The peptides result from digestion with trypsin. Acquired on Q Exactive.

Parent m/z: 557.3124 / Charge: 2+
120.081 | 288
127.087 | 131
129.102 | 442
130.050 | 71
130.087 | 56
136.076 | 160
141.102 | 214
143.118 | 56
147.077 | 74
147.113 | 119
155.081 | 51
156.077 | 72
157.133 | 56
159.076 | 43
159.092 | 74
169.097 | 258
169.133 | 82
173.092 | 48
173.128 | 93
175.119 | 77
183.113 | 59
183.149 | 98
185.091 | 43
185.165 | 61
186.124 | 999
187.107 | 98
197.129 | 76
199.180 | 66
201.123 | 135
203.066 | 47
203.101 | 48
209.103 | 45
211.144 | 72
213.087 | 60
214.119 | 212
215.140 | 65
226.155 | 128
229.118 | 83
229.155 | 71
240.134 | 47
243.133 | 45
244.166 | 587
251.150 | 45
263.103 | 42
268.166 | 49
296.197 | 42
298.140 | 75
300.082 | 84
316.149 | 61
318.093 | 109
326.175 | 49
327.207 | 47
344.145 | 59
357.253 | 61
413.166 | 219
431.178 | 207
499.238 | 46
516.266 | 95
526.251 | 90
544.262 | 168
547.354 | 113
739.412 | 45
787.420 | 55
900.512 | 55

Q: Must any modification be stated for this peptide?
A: The answer is no.

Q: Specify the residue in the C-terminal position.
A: It is lysine (K).

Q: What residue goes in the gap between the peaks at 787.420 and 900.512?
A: A gap of 113.092 fits leucine or isoleucine (L/I), residue mass 113.084.

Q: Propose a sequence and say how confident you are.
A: NVLDDSLIPK 99%

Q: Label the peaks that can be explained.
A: y1-18 129.102 | y1-17 130.087 | y1 147.113 | a2 186.124 | b2 214.119 | y2-18 226.155 | y2 244.166 | int DSL-18 298.140 | int DDS-18 300.082 | int DSL 316.149 | int DDS 318.093 | int LDD 344.145 | y3 357.253 | int LDDS 431.178 | y7 787.420 | y8 900.512

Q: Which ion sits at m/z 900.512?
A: m/z 900.512: y8, the last 8 residues (LDDSLIPK), charge 1+.

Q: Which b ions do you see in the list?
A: b2.

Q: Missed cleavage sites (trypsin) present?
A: No site was missed.